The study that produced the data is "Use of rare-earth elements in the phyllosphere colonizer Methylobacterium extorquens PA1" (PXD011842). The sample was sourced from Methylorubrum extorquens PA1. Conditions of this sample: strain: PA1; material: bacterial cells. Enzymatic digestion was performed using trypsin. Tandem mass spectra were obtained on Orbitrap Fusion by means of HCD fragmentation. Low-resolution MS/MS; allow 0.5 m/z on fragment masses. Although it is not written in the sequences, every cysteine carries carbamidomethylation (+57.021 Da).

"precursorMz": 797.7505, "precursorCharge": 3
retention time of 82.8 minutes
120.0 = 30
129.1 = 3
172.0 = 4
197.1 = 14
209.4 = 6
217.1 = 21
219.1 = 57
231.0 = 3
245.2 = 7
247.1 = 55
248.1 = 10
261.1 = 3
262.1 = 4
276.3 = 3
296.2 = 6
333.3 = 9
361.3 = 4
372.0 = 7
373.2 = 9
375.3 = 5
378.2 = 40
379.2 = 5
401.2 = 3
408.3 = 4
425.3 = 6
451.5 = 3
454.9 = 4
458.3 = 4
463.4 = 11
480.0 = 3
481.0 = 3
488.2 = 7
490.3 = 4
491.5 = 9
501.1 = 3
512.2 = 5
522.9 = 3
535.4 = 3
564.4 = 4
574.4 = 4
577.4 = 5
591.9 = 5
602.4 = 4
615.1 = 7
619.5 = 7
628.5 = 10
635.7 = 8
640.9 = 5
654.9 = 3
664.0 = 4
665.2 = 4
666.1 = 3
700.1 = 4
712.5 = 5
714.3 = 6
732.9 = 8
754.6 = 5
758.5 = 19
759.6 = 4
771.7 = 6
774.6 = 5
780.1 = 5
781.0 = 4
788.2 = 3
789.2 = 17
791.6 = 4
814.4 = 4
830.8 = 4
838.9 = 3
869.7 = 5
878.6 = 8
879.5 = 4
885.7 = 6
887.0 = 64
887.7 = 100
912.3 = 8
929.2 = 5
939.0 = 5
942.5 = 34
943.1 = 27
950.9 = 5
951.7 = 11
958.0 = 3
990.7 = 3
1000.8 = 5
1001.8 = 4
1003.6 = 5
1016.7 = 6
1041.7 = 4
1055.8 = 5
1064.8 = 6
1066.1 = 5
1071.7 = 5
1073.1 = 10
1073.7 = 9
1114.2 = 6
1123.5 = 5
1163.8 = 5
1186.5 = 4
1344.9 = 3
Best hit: FVMIQPVLDYNALEPGREATK, very high, 99%
Elemental formula: C108H171N27O32S | Theoretical neutral mass: 2390.2304 Da | Observed mass: 2390.230 Da
Marked peaks: 120.0 is immonium F | 219.1 is a(2)+ | 247.1 is b(2)+ | 378.2 is b(3)+ | 379.2 is b(3)+ isotope | 491.5 is b(4)+ | 619.5 is b(5)+ | 628.5 is y(17)-H2O+++ | 758.5 is y(7)+ | 759.6 is y(7)+ isotope | 789.2 is y(14)++ | 887.0 is y(16)++ | 942.5 is y(17)-NH3++ or y(17)-H2O++